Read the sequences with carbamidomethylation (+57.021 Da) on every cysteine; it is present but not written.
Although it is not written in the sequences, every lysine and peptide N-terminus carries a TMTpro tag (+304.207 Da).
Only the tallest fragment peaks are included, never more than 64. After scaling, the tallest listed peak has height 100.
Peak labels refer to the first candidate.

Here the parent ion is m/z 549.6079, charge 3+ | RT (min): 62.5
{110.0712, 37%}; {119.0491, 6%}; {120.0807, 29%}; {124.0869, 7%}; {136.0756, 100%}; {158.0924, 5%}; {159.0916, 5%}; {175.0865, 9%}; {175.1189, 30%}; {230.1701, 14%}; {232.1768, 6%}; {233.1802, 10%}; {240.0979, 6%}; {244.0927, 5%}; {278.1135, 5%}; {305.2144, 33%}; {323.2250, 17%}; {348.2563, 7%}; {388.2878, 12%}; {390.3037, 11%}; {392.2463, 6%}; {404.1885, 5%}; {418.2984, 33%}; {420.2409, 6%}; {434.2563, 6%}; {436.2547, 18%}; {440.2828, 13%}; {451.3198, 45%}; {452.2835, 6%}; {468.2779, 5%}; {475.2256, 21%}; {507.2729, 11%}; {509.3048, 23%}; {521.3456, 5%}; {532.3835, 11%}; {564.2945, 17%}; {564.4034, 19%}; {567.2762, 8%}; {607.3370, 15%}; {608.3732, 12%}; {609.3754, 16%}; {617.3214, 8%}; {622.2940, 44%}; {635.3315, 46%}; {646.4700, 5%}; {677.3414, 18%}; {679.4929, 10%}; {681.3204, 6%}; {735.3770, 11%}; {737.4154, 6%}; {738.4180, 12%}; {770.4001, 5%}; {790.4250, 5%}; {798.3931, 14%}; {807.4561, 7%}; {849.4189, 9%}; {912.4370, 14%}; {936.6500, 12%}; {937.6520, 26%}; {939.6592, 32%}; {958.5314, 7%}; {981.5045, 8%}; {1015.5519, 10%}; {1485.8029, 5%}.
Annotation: 136.0756 immonium Y; 635.3315 b4; 622.2940 y5; 305.2144 tag ion; 175.1189 y1; 120.0807 immonium F; 475.2256 y4; 564.2945 b3; 607.3370 a4; 912.4370 b6; 798.3931 b5; 507.2729 b2; 735.3770 y6; 849.4189 y7; 617.3214 b4-H2O; 392.2463 b1; 158.0924 y1-NH3; 770.4001 a5; 404.1885 y3; 244.0927 int. N(+0.98)GA
Peptide: SN(+0.98)GAYNIFANDR - 0.99
Mods: deamidation on N2
Molecular formula: C65[13C]7H108N18[15N]2O24
Calculated mass: 1645.8021 Da
Mass error: -0.1 ppm
Intensity explained: 44%
Bond coverage: 10 of 11
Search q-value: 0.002
Residues the ladder does not order: N10-D11

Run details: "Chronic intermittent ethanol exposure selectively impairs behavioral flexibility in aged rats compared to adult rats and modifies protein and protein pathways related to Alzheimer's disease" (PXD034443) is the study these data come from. Organism of origin: Rattus norvegicus. Sample conditions: material: hippocampus; time: aged (70 weeks old at start); tmt mix: ethanol gavage and water gavage rats; fraction: 22. Cleavage enzyme: trypsin. The spectra were recorded on Q Exactive HF.